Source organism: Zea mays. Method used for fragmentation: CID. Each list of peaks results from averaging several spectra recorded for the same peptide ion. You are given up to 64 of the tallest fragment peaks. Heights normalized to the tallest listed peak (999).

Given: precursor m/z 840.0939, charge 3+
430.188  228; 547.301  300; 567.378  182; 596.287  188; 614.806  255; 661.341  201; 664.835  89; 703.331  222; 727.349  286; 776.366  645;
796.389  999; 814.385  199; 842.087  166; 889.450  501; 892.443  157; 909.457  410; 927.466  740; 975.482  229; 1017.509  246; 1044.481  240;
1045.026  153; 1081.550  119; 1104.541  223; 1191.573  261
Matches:
#1 TNVDPSISIPGFVSSQIDNPTTTK 0.99
Modified residues: none | Elemental formula: C109H176N28O40
Peak assignments:
m/z 547.301: y5+
m/z 661.341: y6+
m/z 776.366: y7+
m/z 889.450: y8+
m/z 1017.509: y9+
m/z 1104.541: y10+
m/z 1191.573: y11+
m/z 596.287: y11++
m/z 796.389: y15++
m/z 1045.026: y20++
m/z 430.188: b4+
m/z 727.349: b7+
m/z 814.385: b8+
m/z 927.466: b9+
m/z 1081.550: b11+
m/z 909.457: b9-H2O+